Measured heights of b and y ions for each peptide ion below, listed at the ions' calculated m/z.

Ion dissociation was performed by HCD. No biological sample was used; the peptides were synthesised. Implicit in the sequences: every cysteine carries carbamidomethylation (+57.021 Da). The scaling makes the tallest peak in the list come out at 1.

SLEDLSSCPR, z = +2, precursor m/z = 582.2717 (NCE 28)
175.119 (0.018) = y1
201.123 (0.595) = b2
272.172 (0.157) = y2
330.166 (0.105) = b3
360.179 (0.029) = y6++
432.202 (0.135) = y3
445.193 (0.213) = b4
482.214 (0.045) = y8++
519.234 (0.396) = y4
538.756 (0.019) = y9++
558.277 (0.075) = b5
606.266 (1.000) = y5
645.309 (0.030) = b6
719.350 (0.367) = y6
732.341 (0.008) = b7
834.377 (0.685) = y7
963.420 (0.967) = y8

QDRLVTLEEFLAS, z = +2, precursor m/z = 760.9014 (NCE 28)
106.050 (0.012) = y1
177.087 (0.084) = y2
290.171 (0.050) = y3
400.194 (0.008) = b3
413.743 (0.025) = b7++
437.239 (0.020) = y4
478.264 (0.173) = b8++
513.278 (0.013) = b4
542.785 (1.000) = b9++
566.282 (0.012) = y5
612.346 (0.131) = b5
616.320 (0.523) = b10++
672.862 (0.130) = b11++
708.380 (0.042) = b12++
713.394 (0.072) = b6
826.478 (0.138) = b7
955.521 (0.138) = b8
1084.563 (0.521) = b9
1231.632 (0.421) = b10
1344.716 (0.088) = b11

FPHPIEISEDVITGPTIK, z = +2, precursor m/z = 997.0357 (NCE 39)
147.113 (0.246) = y1
245.128 (0.071) = b2
260.197 (0.312) = y2
361.245 (0.097) = y3
382.187 (1.000) = b3
458.297 (0.436) = y4
479.240 (0.039) = b4
515.319 (0.666) = y5
583.280 (0.031) = b10++
592.324 (0.035) = b5
616.366 (0.632) = y6
721.367 (0.085) = b6
729.451 (0.232) = y7
806.446 (0.058) = y15++
828.519 (0.112) = y8
834.451 (0.073) = b7
943.546 (0.080) = y9
1050.526 (0.025) = b9
1072.589 (0.035) = y10
1159.620 (0.140) = y11
1165.552 (0.188) = b10
1264.621 (0.090) = b11
1272.705 (0.056) = y12
1401.747 (0.058) = y13
1514.831 (0.041) = y14
1611.884 (0.085) = y15

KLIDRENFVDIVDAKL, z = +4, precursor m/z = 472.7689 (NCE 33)
132.102 (0.093) = y1
223.634 (0.011) = y4++
242.186 (0.047) = b2
260.197 (0.243) = y2
273.168 (0.063) = y5++
329.710 (0.009) = y6++
331.234 (0.219) = y3
355.270 (0.021) = b3
378.224 (0.010) = b6++
435.246 (0.169) = b7++
446.261 (0.588) = y4
470.297 (0.022) = b4
508.780 (0.371) = b8++
510.292 (0.007) = y9++
545.329 (0.234) = y5
558.314 (0.109) = b9++
567.314 (0.004) = y10++
615.828 (1.000) = b10++
626.398 (0.008) = b5
672.370 (0.070) = b11++
755.441 (0.013) = b6
773.440 (0.036) = y7
869.484 (0.024) = b7
1016.552 (0.013) = b8
1115.621 (0.005) = b9
1230.648 (0.066) = b10

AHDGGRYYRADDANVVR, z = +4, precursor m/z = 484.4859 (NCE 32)
175.119 (0.163) = y1
209.103 (0.371) = b2
274.187 (0.044) = y2
297.641 (0.008) = b6++
324.130 (0.032) = b3
359.506 (0.005) = b9+++
373.256 (0.036) = y3
421.527 (0.037) = b11+++
459.869 (0.039) = b12+++
460.704 (0.002) = b8++
483.548 (0.009) = b13+++
487.299 (0.036) = y4
499.923 (0.003) = y12+++
508.268 (0.006) = y9++
518.931 (0.005) = y13+++
521.563 (0.029) = b14+++
537.938 (0.403) = y14+++
554.585 (0.003) = b15+++
558.336 (0.111) = y5
576.280 (1.000) = y15+++
589.799 (0.013) = y10++
621.966 (0.092) = y16+++
671.331 (0.024) = y11++
673.363 (0.062) = y6
689.300 (0.004) = b12++
724.819 (0.003) = b13++
781.840 (0.029) = b14++
788.390 (0.007) = y7
831.374 (0.004) = b15++
859.427 (0.010) = y8

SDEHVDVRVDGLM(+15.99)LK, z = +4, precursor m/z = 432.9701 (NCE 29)
147.113 (0.261) = y1
203.066 (0.097) = b2
235.088 (0.010) = b4++
260.197 (0.125) = y2
407.232 (0.087) = y3
466.590 (0.439) = y12+++
469.168 (0.058) = b4
474.271 (0.023) = y8++
509.605 (0.096) = y13+++
523.805 (1.000) = y9++
547.947 (0.464) = y14+++
576.768 (0.017) = b10++
577.338 (0.070) = y5
581.318 (0.344) = y10++
605.278 (0.110) = b11++
630.853 (0.396) = y11++
661.820 (0.065) = b12++
699.382 (0.111) = y12++